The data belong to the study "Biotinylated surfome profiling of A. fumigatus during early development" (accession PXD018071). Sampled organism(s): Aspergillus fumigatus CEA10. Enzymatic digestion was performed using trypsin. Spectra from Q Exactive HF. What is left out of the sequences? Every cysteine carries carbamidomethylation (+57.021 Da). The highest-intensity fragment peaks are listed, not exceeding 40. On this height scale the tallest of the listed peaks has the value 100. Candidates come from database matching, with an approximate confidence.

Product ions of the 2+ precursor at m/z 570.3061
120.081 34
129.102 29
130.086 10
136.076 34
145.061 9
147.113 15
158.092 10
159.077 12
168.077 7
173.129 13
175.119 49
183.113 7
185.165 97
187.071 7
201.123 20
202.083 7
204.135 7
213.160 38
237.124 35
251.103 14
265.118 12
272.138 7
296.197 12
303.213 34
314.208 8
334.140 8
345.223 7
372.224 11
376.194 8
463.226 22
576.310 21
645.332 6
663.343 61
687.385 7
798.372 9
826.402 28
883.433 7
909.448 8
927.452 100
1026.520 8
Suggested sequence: IVTYSLSSNR
Certainty: very high, 99%
Mods: none; Theoretical neutral mass: 1138.5982 Da; Share of listed intensity explained: 75%; Bonds covered: 8 of 9; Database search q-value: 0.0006; Measured neutral mass: 1138.598 Da; Order not shown by the fragments: S8-N9
Peak identities: 175.12 (y1) | 376.19 (y3) | 463.23 (y4) | 576.31 (y5) | 663.34 (y6) | 826.40 (y7) | 927.45 (y8) | 1026.52 (y9) | 213.16 (b2) | 314.21 (b3) | 158.09 (y1-NH3) | 272.14 (y2-NH3) | 645.33 (y6-H2O) | 909.45 (y8-H2O) | 296.20 (b3-H2O) | 185.17 (a2) | 173.13 (internal VT-CO) | 183.11 (internal VT-H2O) | 201.12 (internal VT) | 202.08 (internal SN) | 237.12 (internal TY-CO) | 251.10 (internal YS) | 265.12 (internal TY) | 136.08 (imm. Y)